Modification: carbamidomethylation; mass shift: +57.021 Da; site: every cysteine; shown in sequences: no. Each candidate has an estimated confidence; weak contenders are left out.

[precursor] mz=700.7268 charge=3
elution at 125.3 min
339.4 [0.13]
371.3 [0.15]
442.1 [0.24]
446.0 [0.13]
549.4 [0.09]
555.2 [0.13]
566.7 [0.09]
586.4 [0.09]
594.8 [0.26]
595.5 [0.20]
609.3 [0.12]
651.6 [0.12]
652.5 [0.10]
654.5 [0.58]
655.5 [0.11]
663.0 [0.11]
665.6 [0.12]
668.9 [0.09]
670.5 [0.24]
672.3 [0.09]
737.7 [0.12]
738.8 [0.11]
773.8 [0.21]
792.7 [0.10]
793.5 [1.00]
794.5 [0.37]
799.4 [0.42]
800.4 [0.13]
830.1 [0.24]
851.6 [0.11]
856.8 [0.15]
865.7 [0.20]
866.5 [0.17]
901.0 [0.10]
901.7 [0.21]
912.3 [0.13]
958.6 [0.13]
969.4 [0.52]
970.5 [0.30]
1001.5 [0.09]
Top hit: R(+10)LETVALPLQGLEDLAADR(+10) [99%]
PTMs: a heavy SILAC label on R1 and a heavy SILAC label on R19
Monoisotopic mass: 2099.1490 Da
Precursor error: +4.6 ppm
Explained intensity: 73%
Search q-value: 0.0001
Protein match: Microtubule-actin cross-linking factor 1, isoforms 1/2/3/4/5 (MACF1, Q9UPN3)
Residues: 4771-4789
Measured neutral mass: 2099.159 Da
Interpreted peaks: y3+ (371.3), y4+ (442.1), y5+ (555.2), y6+ (670.5), y7+ (799.4), y8+ (912.3), y9+ (969.4), y10++ (549.4), y12++ (654.5), b5+ (609.3), b7+ (793.5), b8++ (446.0), b10++ (566.7), b11++ (594.8), b12++ (651.6), b14++ (773.8), b15++ (830.1), b16++ (865.7), b17++ (901.0), b18++ or y18-H2O++ (958.6), b7+ M+1 (794.5), y7+ M+1 (800.4), y9+ M+1 (970.5)

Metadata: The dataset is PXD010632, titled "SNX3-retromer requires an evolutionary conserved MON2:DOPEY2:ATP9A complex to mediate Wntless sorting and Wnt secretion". Sample source (organism): Homo sapiens. The enzyme used for digestion was trypsin. MS2 spectra: CID, acquired on LTQ Orbitrap Velos. Fragment tolerance: 0.5 m/z.